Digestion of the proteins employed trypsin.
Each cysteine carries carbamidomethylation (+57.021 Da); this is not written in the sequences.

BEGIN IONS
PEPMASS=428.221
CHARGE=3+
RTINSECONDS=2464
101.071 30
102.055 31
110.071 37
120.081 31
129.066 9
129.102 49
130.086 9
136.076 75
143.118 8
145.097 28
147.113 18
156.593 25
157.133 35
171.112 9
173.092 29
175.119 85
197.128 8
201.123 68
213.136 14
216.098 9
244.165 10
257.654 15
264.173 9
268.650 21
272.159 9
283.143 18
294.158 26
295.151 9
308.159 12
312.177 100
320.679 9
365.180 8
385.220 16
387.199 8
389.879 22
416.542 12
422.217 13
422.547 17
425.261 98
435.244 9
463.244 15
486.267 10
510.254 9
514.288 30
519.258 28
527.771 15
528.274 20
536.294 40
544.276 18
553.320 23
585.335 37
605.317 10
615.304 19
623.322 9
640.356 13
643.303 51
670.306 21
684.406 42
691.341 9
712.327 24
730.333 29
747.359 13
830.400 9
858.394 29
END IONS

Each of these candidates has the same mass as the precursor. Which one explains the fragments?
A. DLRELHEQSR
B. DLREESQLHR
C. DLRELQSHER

Option: B; peptide: DLREESQLHR. Ion matches (b and y): 4 for A, 13 for B and 3 for C.

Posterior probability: 99%
Ion assignments: 312.177 y2 | 425.261 y3 | 175.119 y1 | 201.123 a2 | 643.303 b5 | 536.294 y4-NH3 | 110.071 Imm-H | 102.055 Imm-E | 101.071 Imm-Q | 730.333 b6 | 858.394 b7 | 519.258 y8-NH3 2+ | 156.593 y2 2+ | 712.327 b6-H2O | 553.320 y4 | 389.879 y9 3+ | 268.650 y4-NH3 2+ | 528.274 LREE internal | 422.547 prec-NH3 3+ | 385.220 b3 | 527.771 y8 2+ | 213.136 y3 2+ | 422.217 prec-H2O 3+ | 640.356 y5 | 216.098 SQ internal | 830.400 a7 | 623.322 y5-NH3 | 295.151 y2-NH3 | 320.679 y5 2+